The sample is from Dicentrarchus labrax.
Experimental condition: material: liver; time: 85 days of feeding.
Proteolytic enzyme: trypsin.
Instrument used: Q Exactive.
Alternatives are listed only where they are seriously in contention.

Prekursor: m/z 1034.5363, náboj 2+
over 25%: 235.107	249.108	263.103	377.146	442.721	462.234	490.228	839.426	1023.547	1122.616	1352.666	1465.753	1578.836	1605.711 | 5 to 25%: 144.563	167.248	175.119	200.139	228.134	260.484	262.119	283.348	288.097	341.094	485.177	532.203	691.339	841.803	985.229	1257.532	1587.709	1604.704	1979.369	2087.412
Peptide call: DFNIILDDVAITELSFSR [0.99]
Modified residues: none
Theoretical neutral mass: 2067.0524 Da
Mass error: +2.7 ppm
Cleavages seen: 9 of 17
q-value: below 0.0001
Precursor neutral mass: 2067.058 Da
Residues whose order the peaks leave open: D1-F2, A10-I11, T12-S17
Assignments:
175.12 y1+
839.43 y7+
1023.55 y9+
1122.62 y10+
1352.67 y12+
1465.75 y13+
1578.84 y14+
263.10 b2+
377.15 b3+
490.23 b4+
235.11 a2+
462.23 a4+
200.14 internal-NI-CO
228.13 internal-NI
262.12 internal-FN